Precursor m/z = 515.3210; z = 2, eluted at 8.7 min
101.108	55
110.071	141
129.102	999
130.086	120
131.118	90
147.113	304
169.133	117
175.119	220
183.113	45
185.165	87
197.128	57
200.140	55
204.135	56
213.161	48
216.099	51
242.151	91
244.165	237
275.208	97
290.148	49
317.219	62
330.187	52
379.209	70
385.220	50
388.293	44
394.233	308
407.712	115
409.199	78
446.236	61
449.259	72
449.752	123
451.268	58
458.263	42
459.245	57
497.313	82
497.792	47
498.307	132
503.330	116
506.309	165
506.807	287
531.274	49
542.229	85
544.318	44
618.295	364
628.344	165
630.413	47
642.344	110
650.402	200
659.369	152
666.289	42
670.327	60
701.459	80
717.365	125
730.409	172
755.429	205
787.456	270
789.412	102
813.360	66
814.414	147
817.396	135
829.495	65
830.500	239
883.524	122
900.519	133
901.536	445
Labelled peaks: 147.113: y1 +K | 275.208: y2 +K | 388.293: y3 +L | 630.413: y5 +EL | 701.459: y6 +A | 830.500: y7 +E | 901.536: y8 +A | 451.268: y8^2 | 200.140: b2 +KA | 642.344: b6 | 755.429: b7 +L | 883.524: b8 +K | 129.102: y1-H2O | 130.086: y1-NH3 | 183.113: b2-NH3 | 101.108: a1 | 506.309: parent-H2O^2 | 506.807: parent-NH3^2
Best candidate: KAEAELLKK
How sure: 0.99
Not ruled out: nothing close
Formula: C46H84N12O14
Bond coverage: 7 of 8
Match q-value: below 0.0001
Source protein: histidine kinase (Celly_3194, F0REJ6)
Taxon: Cellulophaga lytica
Looks chimeric with: KLTTSAGAPVSNNQR (3+), giving 175.119: y1 | 618.295: y5 | 659.369: b7 | 717.365: y6 | 730.409: b8 | 814.414: y7

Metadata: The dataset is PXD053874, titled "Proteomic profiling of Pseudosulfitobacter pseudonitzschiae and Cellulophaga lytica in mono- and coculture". The study's record names Cellulophaga lytica and Pseudosulfitobacter pseudonitzschiae. Sample details: material: cells from agar colonies; medium: RMAR agar (1.2% agar). Proteins were cut into peptides with trypsin. The fragmentation method was HCD, and the measurements were made on Orbitrap Exploris 480.